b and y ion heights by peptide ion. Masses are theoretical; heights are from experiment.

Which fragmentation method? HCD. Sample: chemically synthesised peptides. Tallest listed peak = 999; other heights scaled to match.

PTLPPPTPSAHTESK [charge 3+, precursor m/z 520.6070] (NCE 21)
147.11/20 (y(1))
199.11/120 (b(2))
234.14/60 (y(2))
312.19/130 (b(3))
409.24/30 (b(4))
428.71/270 (y(8)^2)
464.24/10 (y(4))
506.30/60 (b(5))
527.76/20 (y(10)^2)
576.29/130 (y(11)^2)
601.29/20 (y(5))
624.81/999 (y(12)^2)
663.84/40 (b(13)^2)
672.33/30 (y(6))
681.36/180 (y(13)^2)
704.40/70 (b(7))
731.88/20 (y(14)^2)
759.36/20 (y(7))
856.42/140 (y(8))
957.46/10 (y(9))
1054.52/10 (y(10))
1151.57/10 (y(11))

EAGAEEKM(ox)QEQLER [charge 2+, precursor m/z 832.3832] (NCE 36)
175.12/739 (y(1))
201.09/304 (b(2))
258.11/760 (b(3))
304.16/261 (y(2))
329.15/282 (b(4))
417.25/348 (y(3))
458.19/195 (b(5))
539.27/174 (y(8)^2)
545.30/608 (y(4))
587.23/65 (b(6))
603.79/65 (y(9)^2)
668.31/22 (y(10)^2)
674.35/565 (y(5))
703.83/43 (y(11)^2)
715.33/87 (b(7))
732.34/152 (y(12)^2)
767.86/109 (y(13)^2)
802.41/999 (y(6))
949.44/521 (y(7))
1077.54/261 (y(8))
1206.58/174 (y(9))
1335.62/87 (y(10))

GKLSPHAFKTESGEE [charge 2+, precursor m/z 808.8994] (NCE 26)
148.06/30 (y(1))
186.12/150 (b(2))
277.10/30 (y(2))
299.21/100 (b(3))
386.24/350 (b(4))
421.16/130 (y(4))
483.29/40 (b(5))
550.20/40 (y(5))
567.76/100 (y(10)^2)
598.82/70 (b(11)^2)
616.28/140 (y(11)^2)
620.35/120 (b(6))
642.34/210 (b(12)^2)
651.25/100 (y(6))
659.80/140 (y(12)^2)
670.85/140 (b(13)^2)
691.39/120 (b(7))
716.34/250 (y(13)^2)
735.37/999 (b(14)^2)
779.34/170 (y(7))
838.46/140 (b(8))
926.41/180 (y(8))
966.55/130 (b(9))
997.45/140 (y(9))
1067.60/20 (b(10))
1134.51/60 (y(10))
1196.64/150 (b(11))
1231.56/500 (y(11))
1283.67/20 (b(12))
1318.59/180 (y(12))
1340.70/20 (b(13))
1431.68/40 (y(13))

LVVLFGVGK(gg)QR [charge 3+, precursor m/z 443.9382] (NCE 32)
175.12/60 (y(1))
213.16/559 (b(2))
273.16/60 (y(3)^2)
301.67/50 (y(4)^2)
303.18/110 (y(2))
312.23/140 (b(3))
351.21/60 (y(5)^2)
379.72/40 (y(6)^2)
425.31/20 (b(4))
453.25/210 (y(7)^2)
509.79/30 (y(8)^2)
545.32/120 (y(3))
602.34/999 (y(4))
629.40/10 (b(6))
701.41/210 (y(5))
758.43/819 (y(6))
905.50/789 (y(7))
1018.58/150 (y(8))

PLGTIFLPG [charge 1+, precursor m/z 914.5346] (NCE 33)
173.09/150 (y(2))
211.14/270 (b(2))
268.17/320 (b(3))
286.18/70 (y(3))
369.21/829 (b(4))
482.30/480 (b(5))
629.37/999 (b(6))
742.45/170 (b(7))
839.50/30 (b(8))